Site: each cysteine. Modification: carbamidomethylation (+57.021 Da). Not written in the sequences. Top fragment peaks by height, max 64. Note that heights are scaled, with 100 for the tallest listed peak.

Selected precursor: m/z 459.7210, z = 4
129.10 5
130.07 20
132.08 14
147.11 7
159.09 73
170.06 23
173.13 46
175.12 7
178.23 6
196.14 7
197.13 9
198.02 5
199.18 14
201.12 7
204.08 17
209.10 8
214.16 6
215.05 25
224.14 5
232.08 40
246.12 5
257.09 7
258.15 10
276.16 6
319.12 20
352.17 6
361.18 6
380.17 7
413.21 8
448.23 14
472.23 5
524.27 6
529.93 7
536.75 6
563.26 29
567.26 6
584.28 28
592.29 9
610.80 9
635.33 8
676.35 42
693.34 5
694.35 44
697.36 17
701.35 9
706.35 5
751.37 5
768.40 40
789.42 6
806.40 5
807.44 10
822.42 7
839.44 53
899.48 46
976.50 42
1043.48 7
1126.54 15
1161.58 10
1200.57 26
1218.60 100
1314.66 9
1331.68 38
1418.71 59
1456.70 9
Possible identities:
- ACWSLGNAHAALGNHEK (0.99)
Modified residues: only the fixed ones; Elemental formula: C78H118N26O24S; Calculated mass: 1834.8533 Da; Precursor error: +0.9 ppm; Matched intensity: 59%; Backbone bonds with an ion: 14 of 16; Order not shown by the fragments: A1-C2, G13-N14
Fragment assignments: 147.11 -> y1, 276.16 -> y2, 413.21 -> y3, 584.28 -> y5, 697.36 -> y6, 768.40 -> y7, 839.44 -> y8, 976.50 -> y9, 524.27 -> y10^2+, 1161.58 -> y11, 1218.60 -> y12, 1331.68 -> y13, 1418.71 -> y14, 232.08 -> b2, 129.10 -> y1-H2O, 258.15 -> y2-H2O, 567.26 -> y5-NH3, 751.37 -> y7-NH3, 1200.57 -> y12-H2O, 1314.66 -> y13-NH3, 701.35 -> y14-NH3^2+, 204.08 -> a2, 173.13 -> SL-CO internal, 201.12 -> SL internal, 209.10 -> AH internal, 380.17 -> GNAH internal, 159.09 -> imm(W)

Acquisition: Species in the dataset: Spodoptera frugiperda and Trichoplusia ni. Recorded for this sample: strain: High Five; material: cells; extract: tryptic peptides, high pH reversed-phase prefractionated; method: MaxQuant Andromeda peak list, HCD FTMS. Digested with trypsin. Where isotope peaks gave a fragment's charge, it was converted to its singly charged m/z.